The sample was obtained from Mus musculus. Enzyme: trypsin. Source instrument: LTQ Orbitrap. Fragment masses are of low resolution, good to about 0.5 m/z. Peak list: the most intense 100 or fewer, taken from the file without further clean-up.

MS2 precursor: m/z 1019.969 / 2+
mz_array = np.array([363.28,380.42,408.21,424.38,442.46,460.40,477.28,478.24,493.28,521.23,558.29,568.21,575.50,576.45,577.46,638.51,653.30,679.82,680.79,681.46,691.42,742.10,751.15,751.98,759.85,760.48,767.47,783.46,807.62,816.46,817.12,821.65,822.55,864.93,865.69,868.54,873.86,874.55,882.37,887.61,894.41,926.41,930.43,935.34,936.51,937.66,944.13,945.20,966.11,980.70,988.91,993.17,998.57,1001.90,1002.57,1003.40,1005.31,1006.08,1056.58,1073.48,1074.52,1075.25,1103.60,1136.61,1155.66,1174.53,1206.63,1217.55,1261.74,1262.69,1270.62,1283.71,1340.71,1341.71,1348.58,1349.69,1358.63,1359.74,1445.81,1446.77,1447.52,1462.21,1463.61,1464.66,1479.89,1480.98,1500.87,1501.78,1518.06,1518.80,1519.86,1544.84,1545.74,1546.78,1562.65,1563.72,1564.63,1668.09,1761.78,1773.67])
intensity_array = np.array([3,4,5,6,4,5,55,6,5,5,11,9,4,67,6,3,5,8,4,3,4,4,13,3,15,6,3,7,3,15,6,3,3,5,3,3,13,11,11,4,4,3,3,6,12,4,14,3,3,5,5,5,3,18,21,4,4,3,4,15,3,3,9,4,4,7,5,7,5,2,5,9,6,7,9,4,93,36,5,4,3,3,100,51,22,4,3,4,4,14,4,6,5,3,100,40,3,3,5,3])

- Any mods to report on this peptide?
  Affirmative: carbamidomethylation on C5 and a heavy SILAC label on K17.

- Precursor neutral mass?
  Computed: 2037.923 Da. Method: (m/z − 1.00728) × 2.

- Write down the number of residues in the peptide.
  Residues: 17.

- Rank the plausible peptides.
  YEDIC[+57.0215]PSTHNMDVPNIK[+6.0201]
Assignment confidence: confident, 99%

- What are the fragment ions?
  1463.61,b(12)
1562.65,b(13)
1358.63,y(12)
576.45,y(5)
477.28,y(4)
1464.66,b(12) M+1
1563.72,b(13) M+1
1359.74,y(12) M+1
759.85,y(13) 2+
816.46,y(14) 2+
1073.48,y(9)
1518.80,y(13)
944.13,b(16) 2+
751.15,y(13)-H2O 2+
873.86,y(15) 2+
936.51,y(8)
558.29,y(5)-H2O
1348.58,b(11)
1103.60,b(9)
679.82,y(12) 2+
1217.55,b(10)
1341.71,y(12)-NH3
577.46,y(5) M+1
1340.71,y(12)-H2O
478.24,y(4) M+1
493.28,a(4)
653.30,a(5)
1261.74,y(11)
521.23,b(4)
408.21,b(3)
380.42,y(3)
1056.58,y(9)-NH3
1519.86,y(13) M+1
691.42,y(6)
937.66,y(8) M+1
1349.69,b(11) M+1
1501.78,y(13)-NH3
822.55,y(7)
1074.52,y(9) M+1
1773.67,b(15)
363.28,y(3)-NH3
1262.69,y(11) M+1

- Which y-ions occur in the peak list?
  y3, y4, y5, y6, y7, y8, y9, y11, y12, y13, y14 and y15.